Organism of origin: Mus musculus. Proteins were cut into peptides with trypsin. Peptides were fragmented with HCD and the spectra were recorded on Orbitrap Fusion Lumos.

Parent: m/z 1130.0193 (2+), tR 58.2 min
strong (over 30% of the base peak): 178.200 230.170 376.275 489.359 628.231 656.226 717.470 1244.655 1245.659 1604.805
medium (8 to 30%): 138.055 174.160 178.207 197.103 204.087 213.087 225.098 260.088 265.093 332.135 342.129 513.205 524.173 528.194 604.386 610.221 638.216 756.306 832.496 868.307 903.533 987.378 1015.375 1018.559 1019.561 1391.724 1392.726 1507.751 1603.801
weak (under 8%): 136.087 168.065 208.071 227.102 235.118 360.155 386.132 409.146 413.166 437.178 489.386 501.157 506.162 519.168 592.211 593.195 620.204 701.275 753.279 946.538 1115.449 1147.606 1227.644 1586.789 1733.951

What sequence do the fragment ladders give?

The 2+ precursor ion, m/z 1130.0193, has neutral mass 2258.024 Da.

y ladder, read from the C-terminal end, beginning with water plus a proton (19.018):
y1 376.275: +357.257 = K(+229.16)
y2 489.359: +113.084 = L/I
y3 604.386: +115.027 = D
y4 717.470: +113.084 = L/I
y5 832.496: +115.026 = D
y6 903.533: +71.037 = A
y7 1018.559: +115.026 = D
y8 1147.606: +129.047 = E
y9 1244.655: +97.049 = P
y10 1391.724: +147.069 = F
y12 1603.801: +212.077 = possibly D + P
From the end of the y ladder to the whole peptide (MH+): 655.23 = a stretch that the mass alone does not identify

Starting from a proton (1.007), the b series reads from the N-terminus:
b ion 260.088: +259.081 = possibly C(+57.02) + V, or M + Q
b ion 519.168: +259.080 = possibly C(+57.02) + V, or M + Q
b ion 656.226: +137.058 = H
b ion 753.279: +97.053 = P
b ion 868.307: +115.028 = D
b ion 1015.375: +147.068 = F

Reading, N- to C-terminus: [259.081 Da][259.080 Da]HPDFPEDADLDLK(+229.16) (unresolved stretches are given as masses). Mass does not tell L from I, so L stands for either.

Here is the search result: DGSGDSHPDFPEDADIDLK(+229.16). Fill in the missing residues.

DGS weighs 259.080, for the gap of 259.081.
GDS weighs 259.080, for the gap of 259.080.
Its calculated mass is 2258.018 Da, and the precursor gives 2258.024.

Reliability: 99%
Matched peaks: 197.103 internal SH-28, 213.087 internal PD, 225.098 internal SH, 227.102 internal PE, 230.170 intact tag, 235.118 internal HP, 260.088 b3, 342.129 internal PED, 360.155 internal PDF, 376.275 y1, 413.166 internal PEDA, 437.178 internal DSHP, 489.359 y2, 501.157 b6-18, 519.168 b6, 528.194 internal PEDAD, 604.386 y3, 628.231 a7, 638.216 b7-18, 656.226 b7, 701.275 internal PDFPED, 717.470 y4, 753.279 b8, 832.496 y5, 868.307 b9, 903.533 y6, 987.378 a10, 1015.375 b10, 1018.559 y7, 1019.561 y7 isotope, 1147.606 y8, 1244.655 y9, 1245.659 y9 isotope, 1391.724 y10, 1586.789 y12-17, 1603.801 y12